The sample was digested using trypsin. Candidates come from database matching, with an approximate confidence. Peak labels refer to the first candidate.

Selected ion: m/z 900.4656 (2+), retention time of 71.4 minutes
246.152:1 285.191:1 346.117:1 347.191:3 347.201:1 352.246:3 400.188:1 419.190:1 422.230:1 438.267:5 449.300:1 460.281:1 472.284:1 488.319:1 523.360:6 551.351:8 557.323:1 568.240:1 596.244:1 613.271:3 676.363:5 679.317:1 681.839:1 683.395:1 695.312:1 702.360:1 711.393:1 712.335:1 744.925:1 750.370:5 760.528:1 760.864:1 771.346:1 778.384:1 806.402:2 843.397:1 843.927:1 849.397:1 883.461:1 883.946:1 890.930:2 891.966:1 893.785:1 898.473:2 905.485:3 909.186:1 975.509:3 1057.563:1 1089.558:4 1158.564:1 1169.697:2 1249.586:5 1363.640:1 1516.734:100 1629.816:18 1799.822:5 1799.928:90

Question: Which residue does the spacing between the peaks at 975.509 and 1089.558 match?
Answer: That is a gap of 114.049, so it matches asparagine (N) (residue mass 114.043).

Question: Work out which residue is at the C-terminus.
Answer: R, arginine.

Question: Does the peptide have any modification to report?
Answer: Yes, list carbamidomethylation on C7.

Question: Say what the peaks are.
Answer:
- 246.152: y2
- 347.201: y3
- 460.281: y4
- 676.363: y6
- 975.509: y9
- 1089.558: y10
- 1249.586: y11
- 681.839: y12++
- 1516.734: y14
- 1629.816: y15
- 843.927: y16++
- 438.267: b5
- 551.351: b6
- 711.393: b7
- 750.370: y14-NH3++
- 806.402: y15-H2O++
- 523.360: a6
- 891.966: precursor-NH3++
- 1799.928: precursor
- 346.117: int(C[Carbamidomethyl]NA)
- 613.271: int(PGIC[Carbamidomethyl]NA)

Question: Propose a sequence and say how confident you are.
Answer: LGLPGIC[Carbamidomethyl]NAVEDTITAR, probability 99%

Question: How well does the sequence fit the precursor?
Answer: Calculated m/z 900.4696 implies an error of -4.5 ppm.

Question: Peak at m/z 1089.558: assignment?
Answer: For m/z 1089.558, the assignment is y10: the last 10 residues (NAVEDTITAR), charge 1+.

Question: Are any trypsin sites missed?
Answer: It has none.

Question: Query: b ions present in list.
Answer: b5, b6 and b7.